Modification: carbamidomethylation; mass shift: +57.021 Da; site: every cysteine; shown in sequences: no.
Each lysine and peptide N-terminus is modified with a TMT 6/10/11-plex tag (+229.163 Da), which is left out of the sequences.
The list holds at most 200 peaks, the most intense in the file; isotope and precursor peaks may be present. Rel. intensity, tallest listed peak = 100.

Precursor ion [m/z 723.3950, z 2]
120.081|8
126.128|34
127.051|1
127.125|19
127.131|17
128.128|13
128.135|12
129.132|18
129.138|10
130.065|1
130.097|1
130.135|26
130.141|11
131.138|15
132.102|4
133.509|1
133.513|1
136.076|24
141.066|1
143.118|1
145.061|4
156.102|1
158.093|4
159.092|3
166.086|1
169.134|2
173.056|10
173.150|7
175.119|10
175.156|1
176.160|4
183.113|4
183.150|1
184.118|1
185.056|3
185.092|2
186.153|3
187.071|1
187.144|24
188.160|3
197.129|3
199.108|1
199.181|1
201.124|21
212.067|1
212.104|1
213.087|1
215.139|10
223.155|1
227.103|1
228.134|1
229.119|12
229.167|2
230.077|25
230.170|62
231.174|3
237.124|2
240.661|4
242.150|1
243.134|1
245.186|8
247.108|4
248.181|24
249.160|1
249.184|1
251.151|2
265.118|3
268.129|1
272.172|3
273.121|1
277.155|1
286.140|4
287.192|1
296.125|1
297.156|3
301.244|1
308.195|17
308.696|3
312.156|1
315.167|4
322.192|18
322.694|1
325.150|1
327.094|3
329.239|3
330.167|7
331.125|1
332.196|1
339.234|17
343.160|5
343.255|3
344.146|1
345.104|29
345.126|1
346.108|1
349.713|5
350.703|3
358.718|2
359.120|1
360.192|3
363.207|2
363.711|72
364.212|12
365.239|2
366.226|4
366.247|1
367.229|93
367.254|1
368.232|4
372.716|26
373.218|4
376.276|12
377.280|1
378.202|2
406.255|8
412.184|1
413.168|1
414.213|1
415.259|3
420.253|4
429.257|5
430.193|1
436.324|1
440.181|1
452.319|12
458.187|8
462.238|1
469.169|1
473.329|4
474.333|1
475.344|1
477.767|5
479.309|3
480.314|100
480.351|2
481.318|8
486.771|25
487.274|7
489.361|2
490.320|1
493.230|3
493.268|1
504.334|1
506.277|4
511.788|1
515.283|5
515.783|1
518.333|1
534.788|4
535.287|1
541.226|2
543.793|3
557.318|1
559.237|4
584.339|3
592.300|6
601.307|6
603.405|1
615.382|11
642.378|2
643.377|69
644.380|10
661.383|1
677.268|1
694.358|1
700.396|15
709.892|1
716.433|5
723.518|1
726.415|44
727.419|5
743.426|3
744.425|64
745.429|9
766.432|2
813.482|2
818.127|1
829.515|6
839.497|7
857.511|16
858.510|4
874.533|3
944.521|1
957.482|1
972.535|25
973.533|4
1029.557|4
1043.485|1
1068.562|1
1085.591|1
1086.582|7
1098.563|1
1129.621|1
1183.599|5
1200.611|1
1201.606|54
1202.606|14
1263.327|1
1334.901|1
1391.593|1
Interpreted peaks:
132.102 y1 +I
245.186 y2 +I
367.229 b1 +H
480.314 b2 +L
643.377 b3 +Y
744.425 b4 +T
857.511 b5 +L
429.257 b5(2+)
972.535 b6 +D
486.771 b6(2+)
1029.557 b7 +G
515.283 b7(2+)
1086.582 b8 +G
543.793 b8(2+)
1201.606 b9 +D
601.307 b9(2+)
726.415 b4-H2O
839.497 b5-H2O
420.253 b5-H2O(2+)
477.767 b6-H2O(2+)
506.277 b7-H2O(2+)
1068.562 b8-H2O
534.788 b8-H2O(2+)
1183.599 b9-H2O
592.300 b9-H2O(2+)
339.234 a1
452.319 a2
615.382 a3
716.433 a4
829.515 a5
145.061 int. DG-CO
173.056 int. DG
187.144 int. TL-CO
197.129 int. TL-H2O
201.124 int. LD-CO
215.139 int. TL
229.119 int. LD
230.077 int. DGG
237.124 int. YT-CO
247.108 int. YT-H2O
249.160 int. LY-CO
265.118 int. YT
277.155 int. LY
286.140 int. LDG
312.156 int. TLD-H2O
330.167 int. TLD
343.160 int. LDGG
345.104 int. DGGD
360.192 int. LYT-H2O
378.202 int. LYT
493.230 int. YTLD
136.076 Y immonium
230.170 intact tag
126.128 reporter ion
127.125 reporter ion
127.131 reporter ion
128.128 reporter ion
128.135 reporter ion
129.132 reporter ion
129.138 reporter ion
130.135 reporter ion
130.141 reporter ion
131.138 reporter ion
231.174 intact tag iso1
346.108 int. DGGD iso1
368.232 b1 iso1
481.318 b2 iso1
487.274 b6(2+) iso1
515.783 b7(2+) iso1
535.287 b8-H2O(2+) iso1
644.380 b3 iso1
727.419 b4-H2O iso1
745.429 b4 iso1
858.510 b5 iso1
973.533 b6 iso1
1202.606 b9 iso1
Peptide call: HLYTLDGGDII (0.99)
Modifications: only the fixed ones
Chemical formula: C63[13C]4H105N14[15N]O20
Mass error: -0.7 ppm
Explained intensity: 73%
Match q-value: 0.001

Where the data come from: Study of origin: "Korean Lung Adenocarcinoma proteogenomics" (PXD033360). Species: Homo sapiens. enzyme=trypsin. Acquisition details: instrument Q Exactive, fragmentation HCD.